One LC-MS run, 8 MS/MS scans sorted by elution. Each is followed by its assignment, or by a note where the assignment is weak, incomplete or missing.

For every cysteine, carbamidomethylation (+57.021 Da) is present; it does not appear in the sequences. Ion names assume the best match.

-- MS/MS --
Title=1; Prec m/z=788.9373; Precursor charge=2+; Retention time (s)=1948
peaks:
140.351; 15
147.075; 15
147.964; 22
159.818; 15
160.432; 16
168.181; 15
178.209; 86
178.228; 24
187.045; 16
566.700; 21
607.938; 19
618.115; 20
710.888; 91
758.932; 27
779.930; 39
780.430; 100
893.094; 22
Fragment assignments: none
Potential peptides: not identified

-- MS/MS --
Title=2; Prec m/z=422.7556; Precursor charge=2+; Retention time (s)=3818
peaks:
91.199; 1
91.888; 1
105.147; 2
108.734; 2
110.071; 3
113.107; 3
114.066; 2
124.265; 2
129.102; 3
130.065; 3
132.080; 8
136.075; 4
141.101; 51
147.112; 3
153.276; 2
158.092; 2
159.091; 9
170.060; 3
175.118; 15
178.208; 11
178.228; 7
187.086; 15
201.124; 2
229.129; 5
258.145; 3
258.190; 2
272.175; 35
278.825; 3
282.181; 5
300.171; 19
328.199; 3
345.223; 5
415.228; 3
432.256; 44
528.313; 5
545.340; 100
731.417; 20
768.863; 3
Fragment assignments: y1 at 175.118; y3 at 345.223; y4 at 432.256; y5 at 545.340; y6 at 731.417; b2 at 300.171; y1-NH3 at 158.092; y2-NH3 at 229.129; y3-NH3 at 328.199; y4-NH3 at 415.228; y5-NH3 at 528.313; a2 at 272.175; internal IS at 201.124; internal SVA at 258.145; Imm-W at 159.091
Potential peptides:
* LWISVAR (confidence 0.90)
Theoretical neutral mass: 843.4967 Da | Share of listed intensity explained: 67%

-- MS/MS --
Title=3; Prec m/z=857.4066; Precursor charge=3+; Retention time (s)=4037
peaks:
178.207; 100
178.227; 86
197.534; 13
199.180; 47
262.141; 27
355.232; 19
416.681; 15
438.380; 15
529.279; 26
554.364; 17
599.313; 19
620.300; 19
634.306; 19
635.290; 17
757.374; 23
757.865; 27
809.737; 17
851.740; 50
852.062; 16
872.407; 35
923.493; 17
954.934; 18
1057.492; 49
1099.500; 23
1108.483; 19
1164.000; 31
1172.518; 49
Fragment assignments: none
Potential peptides: no confident match

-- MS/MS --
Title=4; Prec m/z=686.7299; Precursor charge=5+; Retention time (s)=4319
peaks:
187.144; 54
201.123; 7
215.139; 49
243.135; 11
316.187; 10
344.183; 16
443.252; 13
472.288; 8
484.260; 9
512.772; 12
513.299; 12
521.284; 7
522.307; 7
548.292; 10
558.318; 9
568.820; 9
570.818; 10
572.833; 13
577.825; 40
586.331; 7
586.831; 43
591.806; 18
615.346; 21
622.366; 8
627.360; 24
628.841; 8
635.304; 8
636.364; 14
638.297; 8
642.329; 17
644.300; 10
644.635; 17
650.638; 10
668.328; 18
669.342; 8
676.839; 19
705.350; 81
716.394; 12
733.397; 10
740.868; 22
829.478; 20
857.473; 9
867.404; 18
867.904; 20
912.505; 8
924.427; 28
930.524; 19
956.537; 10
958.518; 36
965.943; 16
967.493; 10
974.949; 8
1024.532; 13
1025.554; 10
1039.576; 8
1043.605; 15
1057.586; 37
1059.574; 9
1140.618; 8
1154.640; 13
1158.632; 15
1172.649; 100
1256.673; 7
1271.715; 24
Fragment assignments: none
Potential peptides: none found

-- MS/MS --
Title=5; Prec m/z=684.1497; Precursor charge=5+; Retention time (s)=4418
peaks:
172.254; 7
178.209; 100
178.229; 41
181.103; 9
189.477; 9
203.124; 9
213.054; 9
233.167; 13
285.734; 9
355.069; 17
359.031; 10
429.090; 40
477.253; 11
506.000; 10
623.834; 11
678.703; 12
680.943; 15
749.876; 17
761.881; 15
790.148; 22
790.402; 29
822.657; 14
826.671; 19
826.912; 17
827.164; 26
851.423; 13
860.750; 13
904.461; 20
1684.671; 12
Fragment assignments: none
Potential peptides: unassigned

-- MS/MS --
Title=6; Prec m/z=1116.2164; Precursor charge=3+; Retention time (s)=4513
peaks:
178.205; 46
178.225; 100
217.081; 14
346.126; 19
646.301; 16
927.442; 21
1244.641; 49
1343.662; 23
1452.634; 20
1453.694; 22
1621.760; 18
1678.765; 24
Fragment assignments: y10 at 1244.641; b2 at 217.081; b3 at 346.126; b13 at 1452.634; y30-NH3^2 at 1621.760
Potential peptides:
* SEEETSPLVTHQNPAGPVASAPELESK(+114.04)ESVL (confidence 0.60)

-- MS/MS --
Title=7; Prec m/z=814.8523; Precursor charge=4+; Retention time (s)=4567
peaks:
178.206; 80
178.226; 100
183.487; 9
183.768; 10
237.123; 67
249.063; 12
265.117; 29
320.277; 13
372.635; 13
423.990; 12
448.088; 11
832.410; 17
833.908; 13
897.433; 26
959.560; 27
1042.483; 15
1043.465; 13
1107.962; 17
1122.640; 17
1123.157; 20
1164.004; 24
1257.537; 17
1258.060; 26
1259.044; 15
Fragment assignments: none
Potential peptides: no confident match

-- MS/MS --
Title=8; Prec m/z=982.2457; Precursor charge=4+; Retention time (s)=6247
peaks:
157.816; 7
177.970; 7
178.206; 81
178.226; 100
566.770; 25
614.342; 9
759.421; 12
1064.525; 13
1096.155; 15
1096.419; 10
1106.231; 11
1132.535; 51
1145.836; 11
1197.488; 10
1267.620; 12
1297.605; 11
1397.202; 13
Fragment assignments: none
Potential peptides: no reliable match

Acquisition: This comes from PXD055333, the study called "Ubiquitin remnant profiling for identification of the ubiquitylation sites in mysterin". Organism of origin: Homo sapiens. HEK293T lysates trypsin-digested; K-ε-GG ubiquitin remnant peptides enriched (PTMScan kit); EASY-nLC 1200 C18 120-min gradient; Orbitrap Fusion Lumos DDA, HCD 30%. Sample conditions: strain: HEK293T; material: cells; genotype: mysterin RING finger and RZ finger mutant (H4014N/H4509A) overexpression; extract: K-ε-GG ubiquitin remnant peptide enrichment. Digestion of the proteins employed trypsin. Which instrument and fragmentation? Orbitrap Fusion Lumos and HCD.